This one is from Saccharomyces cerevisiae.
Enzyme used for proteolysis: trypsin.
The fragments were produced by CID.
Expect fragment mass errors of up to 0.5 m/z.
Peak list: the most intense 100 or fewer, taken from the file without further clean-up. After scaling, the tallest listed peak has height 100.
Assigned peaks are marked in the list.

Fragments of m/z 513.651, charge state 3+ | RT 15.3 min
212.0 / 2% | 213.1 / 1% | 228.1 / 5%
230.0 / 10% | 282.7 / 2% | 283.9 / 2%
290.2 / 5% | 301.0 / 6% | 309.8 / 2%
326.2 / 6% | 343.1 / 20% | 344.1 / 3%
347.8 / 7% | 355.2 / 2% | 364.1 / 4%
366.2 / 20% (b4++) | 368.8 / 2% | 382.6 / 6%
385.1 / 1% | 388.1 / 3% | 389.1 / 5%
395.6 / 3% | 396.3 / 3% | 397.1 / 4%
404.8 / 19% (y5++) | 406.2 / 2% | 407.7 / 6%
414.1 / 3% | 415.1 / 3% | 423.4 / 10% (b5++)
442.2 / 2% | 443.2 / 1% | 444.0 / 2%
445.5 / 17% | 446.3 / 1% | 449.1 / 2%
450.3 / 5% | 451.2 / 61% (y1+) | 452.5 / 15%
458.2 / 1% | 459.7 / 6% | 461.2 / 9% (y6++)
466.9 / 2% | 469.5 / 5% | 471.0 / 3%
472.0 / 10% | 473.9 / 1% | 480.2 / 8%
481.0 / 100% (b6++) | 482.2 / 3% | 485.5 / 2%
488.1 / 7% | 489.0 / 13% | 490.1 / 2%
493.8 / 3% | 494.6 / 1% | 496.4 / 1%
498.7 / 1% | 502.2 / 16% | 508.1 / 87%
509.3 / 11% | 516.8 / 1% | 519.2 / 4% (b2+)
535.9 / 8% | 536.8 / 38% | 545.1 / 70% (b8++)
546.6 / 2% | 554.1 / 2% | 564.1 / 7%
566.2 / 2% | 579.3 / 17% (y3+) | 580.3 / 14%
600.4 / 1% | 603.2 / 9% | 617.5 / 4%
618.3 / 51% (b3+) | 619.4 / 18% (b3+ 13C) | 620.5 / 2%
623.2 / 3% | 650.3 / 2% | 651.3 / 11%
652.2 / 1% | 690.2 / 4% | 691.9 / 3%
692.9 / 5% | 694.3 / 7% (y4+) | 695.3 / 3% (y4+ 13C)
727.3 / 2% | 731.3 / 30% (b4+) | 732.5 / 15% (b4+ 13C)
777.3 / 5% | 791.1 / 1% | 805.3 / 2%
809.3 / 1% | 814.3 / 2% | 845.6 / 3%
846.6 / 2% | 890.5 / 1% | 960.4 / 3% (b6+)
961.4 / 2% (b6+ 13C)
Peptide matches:
1. [+304.2054]-TLVINDAGK[+304.2054], 99%
Chemical formula: C54[13C]14H119N17[15N]2O20
Matched intensity: 47%
From protein: Large ribosomal subunit protein eL38 (RPL38, P49167)
Protein positions: 53-61
Observed mass: 1537.931 Da